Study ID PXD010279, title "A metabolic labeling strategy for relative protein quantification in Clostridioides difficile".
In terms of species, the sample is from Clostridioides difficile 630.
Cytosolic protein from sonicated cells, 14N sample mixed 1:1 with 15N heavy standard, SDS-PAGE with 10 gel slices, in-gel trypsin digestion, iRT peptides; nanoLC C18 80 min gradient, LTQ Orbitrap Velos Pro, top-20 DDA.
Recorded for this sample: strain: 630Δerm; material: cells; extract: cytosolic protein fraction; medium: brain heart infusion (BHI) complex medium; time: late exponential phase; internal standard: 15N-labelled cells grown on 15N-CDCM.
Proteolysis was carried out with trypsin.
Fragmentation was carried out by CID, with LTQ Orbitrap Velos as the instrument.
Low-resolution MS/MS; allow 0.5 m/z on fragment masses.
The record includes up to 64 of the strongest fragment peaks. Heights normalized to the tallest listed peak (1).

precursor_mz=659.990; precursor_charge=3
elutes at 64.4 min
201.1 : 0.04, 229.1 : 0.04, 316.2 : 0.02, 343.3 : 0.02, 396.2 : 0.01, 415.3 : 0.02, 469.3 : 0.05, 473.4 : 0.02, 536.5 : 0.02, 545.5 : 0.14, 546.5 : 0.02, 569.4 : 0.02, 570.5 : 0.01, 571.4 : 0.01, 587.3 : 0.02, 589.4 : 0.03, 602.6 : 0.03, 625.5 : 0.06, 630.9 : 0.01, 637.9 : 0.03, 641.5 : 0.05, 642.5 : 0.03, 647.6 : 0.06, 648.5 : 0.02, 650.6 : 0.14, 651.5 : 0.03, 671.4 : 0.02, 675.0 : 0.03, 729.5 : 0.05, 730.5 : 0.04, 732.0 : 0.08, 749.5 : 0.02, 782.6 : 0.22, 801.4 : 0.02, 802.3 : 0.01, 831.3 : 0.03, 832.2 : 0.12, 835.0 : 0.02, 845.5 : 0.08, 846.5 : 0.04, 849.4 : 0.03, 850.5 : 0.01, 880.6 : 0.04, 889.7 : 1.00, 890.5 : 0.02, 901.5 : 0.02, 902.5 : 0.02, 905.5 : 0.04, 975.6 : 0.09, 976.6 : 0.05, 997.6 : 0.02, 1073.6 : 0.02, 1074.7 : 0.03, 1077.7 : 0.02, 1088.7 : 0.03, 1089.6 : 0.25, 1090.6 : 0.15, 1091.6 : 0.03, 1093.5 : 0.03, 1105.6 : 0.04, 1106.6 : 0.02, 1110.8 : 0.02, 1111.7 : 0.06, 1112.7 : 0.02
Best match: SIDVTNVPHINFDTDYK, probability 99%
Formula: C88H132N22O30; Intensity explained: 43%; Source protein: mannose-6-phosphate isomerase (pmi, Q182H9); Position in protein: 212-228; Species: Clostridioides difficile
Fragment annotation: 201.1 -> b2; 316.2 -> b3; 641.5 -> y5; 675.0 -> y11²⁺; 729.5 -> b7; 732.0 -> y12²⁺; 782.6 -> y13²⁺; 832.2 -> y14²⁺; 889.7 -> y15²⁺